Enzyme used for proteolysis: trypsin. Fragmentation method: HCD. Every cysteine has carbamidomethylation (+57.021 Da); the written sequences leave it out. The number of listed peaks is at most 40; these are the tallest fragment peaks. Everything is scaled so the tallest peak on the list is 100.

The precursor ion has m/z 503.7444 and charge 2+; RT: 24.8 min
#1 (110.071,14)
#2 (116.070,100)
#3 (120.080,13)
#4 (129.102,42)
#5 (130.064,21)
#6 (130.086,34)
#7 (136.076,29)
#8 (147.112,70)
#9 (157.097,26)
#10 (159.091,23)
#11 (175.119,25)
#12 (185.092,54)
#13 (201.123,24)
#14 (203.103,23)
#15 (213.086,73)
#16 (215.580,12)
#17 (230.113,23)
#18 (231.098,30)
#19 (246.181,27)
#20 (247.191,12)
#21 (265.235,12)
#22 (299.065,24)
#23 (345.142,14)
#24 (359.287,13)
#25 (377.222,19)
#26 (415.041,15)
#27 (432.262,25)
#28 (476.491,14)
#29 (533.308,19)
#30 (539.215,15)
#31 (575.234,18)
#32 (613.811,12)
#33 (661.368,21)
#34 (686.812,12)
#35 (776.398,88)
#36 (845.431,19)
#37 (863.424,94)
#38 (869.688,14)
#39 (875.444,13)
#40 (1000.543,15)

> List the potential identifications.
1) [+42.0106]-TSDQTWVK: very high

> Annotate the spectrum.
a1 at 116.070, y1-18 at 129.102, y1-17 at 130.086, y1 at 147.112, W immonium at 159.091, a2 at 203.103, b2-18 at 213.086, internal QT at 230.113, b2 at 231.098, y2 at 246.181, internal DQT at 345.142, y3 at 432.262, y4 at 533.308, b5 at 575.234, y5 at 661.368, y6 at 776.398, y7 at 863.424

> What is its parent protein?
Cytoplasmic dynein 1 heavy chain 1 (DYNC1H1, Q14204), residues 2695 to 2702.

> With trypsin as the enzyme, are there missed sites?
Zero.

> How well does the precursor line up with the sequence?
Calculated m/z 503.7456 implies an error of -2.5 ppm.